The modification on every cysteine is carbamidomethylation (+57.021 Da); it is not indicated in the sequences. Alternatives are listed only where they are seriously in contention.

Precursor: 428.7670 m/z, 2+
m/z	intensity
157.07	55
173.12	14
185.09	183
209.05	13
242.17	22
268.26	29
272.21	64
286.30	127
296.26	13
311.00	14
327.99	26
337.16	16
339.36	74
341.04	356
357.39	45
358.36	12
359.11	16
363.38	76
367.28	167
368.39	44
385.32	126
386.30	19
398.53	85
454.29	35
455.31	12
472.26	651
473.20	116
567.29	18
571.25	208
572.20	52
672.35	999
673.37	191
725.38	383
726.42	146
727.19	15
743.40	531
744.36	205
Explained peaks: y3 +PLR (385.32), y4 +S (472.26), y6 +LS (672.35), y7 +A (743.40), b2 +IA (185.09), y7-H2O(2+) (363.38), b4-H2O or y3-H2O (367.28), y3 iso1 (386.30), y4 iso1 (473.20), y6 iso1 (673.37), y7 iso1 (744.36)
Likeliest peptide: IALSSPLR, toss-up, 45% / ILASSPLR, long shot, 30%
The peaks leave doubt about the order of one residue pair.

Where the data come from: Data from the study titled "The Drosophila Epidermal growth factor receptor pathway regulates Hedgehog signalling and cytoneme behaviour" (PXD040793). Derived from Drosophila melanogaster. Conditions of this sample: material: whole larvae; genotype: act-Gal4, Gal80ts > UAS-RFP; treatment: RFP-Trap pull-down of RFP alone (control); time: 18 h transgene expression; extract: RFP-Trap immunoprecipitate. The protease used was trypsin. Instrument = LTQ Orbitrap Velos; fragmentation = CID. Low-resolution MS/MS; allow 0.5 m/z on fragment masses.